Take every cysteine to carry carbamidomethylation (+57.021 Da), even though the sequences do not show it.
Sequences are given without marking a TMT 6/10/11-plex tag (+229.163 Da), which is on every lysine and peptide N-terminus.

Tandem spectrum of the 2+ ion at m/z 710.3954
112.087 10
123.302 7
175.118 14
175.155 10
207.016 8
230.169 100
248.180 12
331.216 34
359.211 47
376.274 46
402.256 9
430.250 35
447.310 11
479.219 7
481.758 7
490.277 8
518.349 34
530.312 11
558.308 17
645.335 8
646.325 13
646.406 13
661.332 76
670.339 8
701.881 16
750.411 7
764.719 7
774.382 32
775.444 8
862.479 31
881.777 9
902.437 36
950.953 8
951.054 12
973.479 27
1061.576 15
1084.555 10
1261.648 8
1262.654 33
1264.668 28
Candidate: EAQSEQAAK - 99%
Modified residues: only the fixed ones; Elemental formula: C54[13C]8H104N14[15N]2O21; Calculated monoisotopic mass: 1418.7771 Da; Precursor mass error: -0.6 ppm; Protein match: Flagellar radial spoke protein 2 (RSP2, Q6UBQ3); Location: 75-83; Species: Chlamydomonas reinhardtii; Measured neutral mass: 1418.776 Da
Ions assigned:
230.169 → tag ion
359.211 → b1
376.274 → y1
902.437 → b6
430.250 → b2
331.216 → a1
518.349 → y3
774.382 → b5
862.479 → y6
973.479 → b7
558.308 → b3
701.881 → p-17(2+)
1061.576 → y8
646.406 → y4
530.312 → a3
447.310 → y2
402.256 → a2
645.335 → b4
775.444 → y5

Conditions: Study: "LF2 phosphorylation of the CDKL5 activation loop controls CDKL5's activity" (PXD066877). The sample originates from Chlamydomonas reinhardtii. Sample details: method: TMT 6-plex, Q Exactive Plus. Proteins were digested with trypsin. Fragment ions were generated by HCD.